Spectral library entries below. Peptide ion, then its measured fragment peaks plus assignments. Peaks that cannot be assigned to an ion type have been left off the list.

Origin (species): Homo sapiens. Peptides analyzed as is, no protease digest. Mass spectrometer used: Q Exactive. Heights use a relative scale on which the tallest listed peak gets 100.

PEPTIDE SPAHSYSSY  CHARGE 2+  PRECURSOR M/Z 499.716
136.0755,74 <immonium Y>
157.0975,11 <a2>
182.0811,100 <y1>
185.0924,8 <b2>
225.0985,8 <internal-HS>
251.1037,7 <y2-H2O>
269.1132,43 <y2>
365.1933,13 <a4>
375.1772,8 <b4-H2O>
393.1880,31 <b4>
462.2079,7 <b5-H2O>
480.2208,20 <b5>
556.2513,9 <internal-PAHSY>
625.2749,39 <b6-H2O>
643.2849,25 <b6>
702.3225,9 <a7>
712.3046,43 <b7-H2O>
730.3156,25 <b7>
789.3476,7 <a8>
799.3362,38 <b8-H2O>
817.3461,16 <b8>
Certainty: 0.99

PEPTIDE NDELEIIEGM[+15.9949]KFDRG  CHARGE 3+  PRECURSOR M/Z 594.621
202.0821,14 <a2>
213.0508,10 <b2-NH3>
215.1387,20 <internal-EL-CO>
230.0771,35 <b2>
232.1405,10 <y2>
243.1335,30 <internal-EL>
356.2178,12 <internal-LEI>
359.1193,27 <b3>
372.1765,11 <internal-ELE>
494.2365,17 <y4>
622.3301,11 <y5>
762.3884,41 <y7-CH4SO>
826.3861,53 <y7>
891.4330,43 <y8-CH4SO>
937.4237,13 <y8-H2O>
955.4291,68 <y8>
1004.5153,49 <y9-CH4SO>
1068.5122,100 <y9>
1117.6023,41 <y10-CH4SO>
1181.6033,75 <y10>
1292.6287,31 <y11-H2O>
1310.6433,70 <y11>
1359.7305,28 <y12-CH4SO>
1423.7201,48 <y12>
1488.7692,11 <y13-CH4SO>
1534.7666,12 <y13-H2O>
1552.7632,22 <y13>
1667.7986,10 <y14>
Certainty: 0.99

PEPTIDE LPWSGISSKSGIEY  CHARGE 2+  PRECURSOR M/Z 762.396
136.0759,100 <immonium Y>
159.0917,29 <immonium W>
182.0809,31 <y1>
183.1500,24 <a2>
211.1450,42 <b2>
293.1141,38 <y2-H2O>
397.2212,14 <b3>
541.2733,21 <b5>
783.3911,19 <y7>
870.4105,50 <y8>
983.5048,17 <y9>
1040.5139,25 <y10>
1100.5533,21 <b11>
1127.5563,79 <y11>
1313.6277,45 <y12>
1410.6821,77 <y13>
Certainty: 0.99